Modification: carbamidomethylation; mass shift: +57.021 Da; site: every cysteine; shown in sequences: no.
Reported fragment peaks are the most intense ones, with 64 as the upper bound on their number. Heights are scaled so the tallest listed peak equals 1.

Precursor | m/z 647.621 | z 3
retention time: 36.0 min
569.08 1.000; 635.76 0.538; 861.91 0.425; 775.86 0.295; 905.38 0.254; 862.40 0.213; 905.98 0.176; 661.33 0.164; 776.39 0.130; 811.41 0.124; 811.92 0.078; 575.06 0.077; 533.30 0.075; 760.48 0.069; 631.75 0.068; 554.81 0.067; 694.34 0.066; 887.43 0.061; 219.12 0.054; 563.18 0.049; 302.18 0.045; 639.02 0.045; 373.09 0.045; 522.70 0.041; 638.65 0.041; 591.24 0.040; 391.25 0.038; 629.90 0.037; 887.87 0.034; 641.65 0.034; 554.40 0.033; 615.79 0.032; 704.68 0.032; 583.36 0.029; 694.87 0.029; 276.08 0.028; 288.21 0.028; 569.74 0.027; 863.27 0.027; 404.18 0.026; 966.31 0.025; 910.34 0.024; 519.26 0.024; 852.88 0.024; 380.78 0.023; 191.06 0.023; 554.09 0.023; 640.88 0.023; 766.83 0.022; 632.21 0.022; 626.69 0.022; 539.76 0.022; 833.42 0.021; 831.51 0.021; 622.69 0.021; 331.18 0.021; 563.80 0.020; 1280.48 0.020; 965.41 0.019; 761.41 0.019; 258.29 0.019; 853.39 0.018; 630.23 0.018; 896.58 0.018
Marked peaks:
y2: 276.08
y3: 404.18
y4: 533.30
y5: 661.33
y6²⁺: 380.78
y7: 831.51
y9²⁺: 539.76
y12²⁺: 694.34
y13²⁺: 775.86
y14²⁺: 811.41
y15²⁺: 861.91
y16²⁺: 905.38
b2: 219.12
b4: 391.25
b5: 554.40
b11²⁺: 591.24
b12: 1280.48
b12²⁺: 640.88
b15²⁺: 833.42
y15-H2O³⁺: 569.08
b3-H2O: 302.18
b4-H2O: 373.09
a2: 191.06
Proposed sequence: MSTAYTAHSCAVQEQTR
Assignment confidence: 0.99
Molecular formula: C78H125N25O29S2 | Calculated mass: 1939.8516 Da | Explained intensity: 55% | Bond coverage: 12 of 16 | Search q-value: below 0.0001 | Measured neutral mass: 1939.841 Da

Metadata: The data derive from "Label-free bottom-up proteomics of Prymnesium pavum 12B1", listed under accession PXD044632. Organism of origin: Prymnesium parvum. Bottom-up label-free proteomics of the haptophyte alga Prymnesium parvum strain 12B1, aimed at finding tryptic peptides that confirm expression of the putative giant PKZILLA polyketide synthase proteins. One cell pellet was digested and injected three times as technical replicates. Sample conditions: strain: 12B1; material: lyophilized cell pellet; extract: tryptic peptides (urea/SDS lysate). The digestion used trypsin. Instrument and fragmentation method: Orbitrap Fusion, CID. Fragments were measured at unit resolution, so match them within 0.5 m/z.